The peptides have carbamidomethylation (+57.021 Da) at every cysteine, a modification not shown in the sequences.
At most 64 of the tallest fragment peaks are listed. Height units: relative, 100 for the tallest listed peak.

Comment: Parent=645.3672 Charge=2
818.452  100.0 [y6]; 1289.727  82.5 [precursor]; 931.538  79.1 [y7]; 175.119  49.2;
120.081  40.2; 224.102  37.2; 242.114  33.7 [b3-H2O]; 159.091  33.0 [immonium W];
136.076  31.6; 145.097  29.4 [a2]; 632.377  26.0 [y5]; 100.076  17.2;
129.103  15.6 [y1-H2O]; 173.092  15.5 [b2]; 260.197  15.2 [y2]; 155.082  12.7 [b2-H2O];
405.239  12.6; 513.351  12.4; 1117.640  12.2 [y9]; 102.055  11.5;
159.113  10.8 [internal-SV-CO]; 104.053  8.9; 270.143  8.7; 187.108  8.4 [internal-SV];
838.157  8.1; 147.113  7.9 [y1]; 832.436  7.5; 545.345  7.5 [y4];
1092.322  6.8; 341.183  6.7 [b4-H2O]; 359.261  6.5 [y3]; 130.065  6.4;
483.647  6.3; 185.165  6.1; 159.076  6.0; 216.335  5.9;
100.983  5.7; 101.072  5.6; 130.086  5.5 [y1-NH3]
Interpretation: ATSVLWSWVLK, confident, 99%
PTMs: none; Formula: C63H96N14O15; Calculated monoisotopic mass: 1288.7180 Da; Mass error: +1.5 ppm; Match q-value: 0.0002; Source protein: Golgi/lysosome glycoprotein 1 (Tb08.26N11.310, Q581Z5); Location: 358-368; Protein's organism: Trypanosoma brucei; Residues whose order the peaks leave open: A1-T2, S3-V4

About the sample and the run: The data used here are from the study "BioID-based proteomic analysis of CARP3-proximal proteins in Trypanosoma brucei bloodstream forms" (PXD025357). This sample is of Trypanosoma brucei origin. The sample: material: cells; time: bloodstream form. The digestion used trypsin. The instrument used was Q Exactive. Fragments with a clear isotope pattern were recalculated as singly charged ions.